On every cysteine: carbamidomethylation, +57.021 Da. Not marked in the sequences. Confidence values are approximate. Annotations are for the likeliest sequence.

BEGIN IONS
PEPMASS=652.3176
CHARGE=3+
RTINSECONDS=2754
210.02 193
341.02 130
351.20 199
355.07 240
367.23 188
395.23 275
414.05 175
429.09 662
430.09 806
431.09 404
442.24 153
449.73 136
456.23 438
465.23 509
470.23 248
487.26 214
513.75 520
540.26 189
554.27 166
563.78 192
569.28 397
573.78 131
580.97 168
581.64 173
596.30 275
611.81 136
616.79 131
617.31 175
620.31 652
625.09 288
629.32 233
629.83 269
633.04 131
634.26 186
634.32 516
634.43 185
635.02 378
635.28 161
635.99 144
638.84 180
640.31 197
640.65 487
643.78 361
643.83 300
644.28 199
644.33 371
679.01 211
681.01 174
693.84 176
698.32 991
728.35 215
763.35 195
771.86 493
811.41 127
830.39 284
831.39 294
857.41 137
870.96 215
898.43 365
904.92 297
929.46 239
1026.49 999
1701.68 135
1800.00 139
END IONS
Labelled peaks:
* 1026.49 = y(9)
* 698.32 = y(6)
* 513.75 = y(9)^2
* 771.86 = y(14)^2
* 569.28 = y(5)
* 898.43 = y(8)
* 831.39 = b(8) isotope
* 830.39 = b(8)
* 395.23 = b(4)-18
* 929.46 = b(9)
* 728.35 = y(13)^2
* 351.20 = y(3)
* 763.35 = y(14)-17^2
* 554.27 = y(10)-18^2
* 449.73 = y(8)^2
* 811.41 = y(7)
Match: ELGISDNTVQSLESMGFK (prob. 0.99)
Elemental formula: C83H135N21O31S | Explained intensity: 32% | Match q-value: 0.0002 | Protein match: DEAD-box ATP-dependent RNA helicase CshA (cshA, Q99SH6) | Taxon: Staphylococcus aureus | Measured neutral mass: 1953.931 Da | Order not shown by the fragments: E1-I4, D6-T8, S14-M15, G16-K18

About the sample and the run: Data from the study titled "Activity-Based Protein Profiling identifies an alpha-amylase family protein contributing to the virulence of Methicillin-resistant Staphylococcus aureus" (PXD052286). The sample under study is from Staphylococcus aureus. The sample: strain: USA300 JE2; material: cells; medium: tryptic soy agar with 100 mM MgCl2; time: 24 h growth; extract: streptavidin enrichment of probe-labelled proteins. Peptides were produced with trypsin as the protease. Precursors were fragmented using CID; instrument: LTQ Orbitrap.